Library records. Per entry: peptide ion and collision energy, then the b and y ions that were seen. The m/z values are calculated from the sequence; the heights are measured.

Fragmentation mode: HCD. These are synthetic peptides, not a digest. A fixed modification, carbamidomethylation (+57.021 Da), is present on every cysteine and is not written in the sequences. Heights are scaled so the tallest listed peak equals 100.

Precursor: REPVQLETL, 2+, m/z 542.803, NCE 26
132.102 14 y1
233.150 61 y2
286.151 6 b2
305.669 16 b5²⁺
362.211 17 b6²⁺
426.732 13 b7²⁺
475.276 3 y4
477.256 35 b8²⁺
482.272 17 b4
610.331 52 b5
723.415 44 b6
799.456 2 y7
852.457 100 b7
953.505 22 b8

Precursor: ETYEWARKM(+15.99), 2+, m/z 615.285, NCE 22
166.053 33 y1
231.098 20 b2
294.148 15 y2
354.187 9 y5²⁺
394.161 12 b3
418.708 12 y6²⁺
450.249 23 y3
500.239 100 y7²⁺
521.286 51 y4
523.203 27 b4
532.762 11 b8²⁺
550.763 52 y8²⁺
707.366 78 y5
709.283 7 b5
780.320 4 b6
836.408 43 y6
936.421 10 b7
999.472 34 y7
1064.516 21 b8

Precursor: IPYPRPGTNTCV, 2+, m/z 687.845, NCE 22
211.144 11 b2
278.117 8 y2
374.207 15 b3
501.245 8 y9²⁺
582.777 26 y10²⁺
629.306 33 b11²⁺
631.303 100 y11²⁺
1001.483 35 y9
1097.574 9 b10
1164.547 9 y10

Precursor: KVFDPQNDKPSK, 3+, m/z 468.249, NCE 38
147.113 23 y1
228.171 8 b2
230.150 1 y4²⁺
234.145 31 y2
331.198 100 y3
344.685 1 y6²⁺
375.239 13 b3
408.714 2 y7²⁺
457.241 46 y8²⁺
459.293 29 y4
490.266 67 b4
514.754 3 y9²⁺
574.320 15 y5
587.319 5 b5
688.362 31 y6
715.377 3 b6
816.421 10 y7
913.474 20 y8
944.447 1 b8
1028.501 3 y9

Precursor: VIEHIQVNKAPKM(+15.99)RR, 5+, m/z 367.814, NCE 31
166.114 1 y2²⁺
175.119 39 y1
213.160 6 b2
235.139 4 y5³⁺
239.631 1 y3²⁺
258.818 2 y6³⁺
301.517 2 y7³⁺
303.679 4 y4²⁺
331.220 2 y2
339.531 5 y8³⁺
352.205 100 y5²⁺
360.706 4 b6²⁺
372.554 4 y9³⁺
378.221 1 b10³⁺
387.724 60 y6²⁺
410.240 5 b7²⁺
415.240 4 y10³⁺
451.771 38 y7²⁺
452.935 9 y11³⁺
453.270 6 b12³⁺
479.261 8 b4
498.621 50 y12³⁺
508.793 48 y8²⁺
531.309 3 b9²⁺
541.635 16 y13³⁺
558.327 28 y9²⁺
592.345 5 b5
606.350 2 y4
622.356 50 y10²⁺
678.898 31 y11²⁺
679.401 18 b12²⁺
703.403 7 y5
720.404 8 b6
774.440 2 y6
819.472 1 b7

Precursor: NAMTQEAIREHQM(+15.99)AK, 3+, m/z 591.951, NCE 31
147.113 6 y1
186.087 41 b2
218.150 3 y2
317.128 16 b3
365.185 4 y3
418.175 2 b4
458.227 3 y7²⁺
493.244 2 y4
508.253 1 b9²⁺
514.769 3 y8²⁺
550.287 8 y9²⁺
614.809 19 y10²⁺
630.303 3 y5
678.838 28 y11²⁺
729.362 100 y12²⁺
794.882 92 y13²⁺
830.401 16 y14²⁺
915.447 1 y7
1028.531 1 y8